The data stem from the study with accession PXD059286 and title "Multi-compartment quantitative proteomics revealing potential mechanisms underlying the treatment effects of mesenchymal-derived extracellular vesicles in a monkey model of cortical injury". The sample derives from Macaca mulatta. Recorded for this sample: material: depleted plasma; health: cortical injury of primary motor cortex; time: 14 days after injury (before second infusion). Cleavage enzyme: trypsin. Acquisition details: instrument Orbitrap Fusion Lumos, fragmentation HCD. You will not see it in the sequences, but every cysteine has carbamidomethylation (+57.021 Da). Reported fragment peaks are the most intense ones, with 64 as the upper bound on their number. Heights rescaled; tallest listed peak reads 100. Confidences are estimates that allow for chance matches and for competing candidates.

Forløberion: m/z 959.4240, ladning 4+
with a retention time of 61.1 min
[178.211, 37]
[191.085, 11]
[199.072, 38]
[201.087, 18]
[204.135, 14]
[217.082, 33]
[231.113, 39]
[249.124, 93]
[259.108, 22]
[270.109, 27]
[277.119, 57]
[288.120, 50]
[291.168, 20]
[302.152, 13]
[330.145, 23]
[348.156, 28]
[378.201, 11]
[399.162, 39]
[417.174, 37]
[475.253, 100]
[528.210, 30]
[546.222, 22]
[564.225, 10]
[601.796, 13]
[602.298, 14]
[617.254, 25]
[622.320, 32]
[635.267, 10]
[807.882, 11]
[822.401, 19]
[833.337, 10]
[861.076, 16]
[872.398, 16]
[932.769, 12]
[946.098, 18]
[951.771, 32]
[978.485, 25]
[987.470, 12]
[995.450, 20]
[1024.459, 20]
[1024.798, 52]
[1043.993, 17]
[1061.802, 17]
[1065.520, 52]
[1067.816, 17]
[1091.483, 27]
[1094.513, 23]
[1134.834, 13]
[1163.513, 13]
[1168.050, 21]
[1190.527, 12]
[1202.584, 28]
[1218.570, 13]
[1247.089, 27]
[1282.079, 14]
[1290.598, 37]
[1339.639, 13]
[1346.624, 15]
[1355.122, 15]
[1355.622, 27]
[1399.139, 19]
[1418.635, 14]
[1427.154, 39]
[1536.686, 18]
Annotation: 199.072 [SE-H2O internal], 201.087 [EA internal], 204.135 [y2], 217.082 [SE internal], 249.124 [a2], 259.108 [b2-H2O], 270.109 [ASE-H2O internal], 277.119 [b2], 288.120 [ASE internal], 291.168 [y3], 330.145 [b3-H2O], 348.156 [b3], 378.201 [y4], 417.174 [b4-H2O], 475.253 [y5], 546.222 [b5-H2O], 564.225 [b5], 601.796 [y12^2], 602.298 [y12^2 isotope], 617.254 [b6-H2O], 622.320 [y6], 635.267 [b6], 807.882 [y16^2], 822.401 [y8], 833.337 [b8-H2O], 872.398 [y17^2], 932.769 [y27^3], 951.771 [y28^3], 978.485 [y10], 995.450 [y29^3], 1024.459 [y30^3], 1024.798 [y30^3 isotope], 1043.993 [y20^2], 1065.520 [y11], 1094.513 [y21^2], 1168.050 [y22^2], 1202.584 [y12], 1218.570 [y23^2], 1247.089 [y24^2], 1282.079 [y25-NH3^2], 1290.598 [y25^2], 1339.639 [y13], 1346.624 [y26-NH3^2], 1355.122 [y26^2], 1355.622 [y26^2 isotope], 1418.635 [y28-NH3^2], 1427.154 [y28^2]
Proposed peptides:
1. EFASEAESMGSESGTFTNTKETSSHHSGVAEFPSSGK | confident
Chemical formula: C160H240N44O64S | Precursor mass error: +1.8 ppm | Explained intensity: 78% | Precursor neutral mass: 3833.667 Da | Order not fixed by the main ion series: E1-F2, S4-E5, N18-K20, T22-S24, G28-V29, A30-E31, G36-K37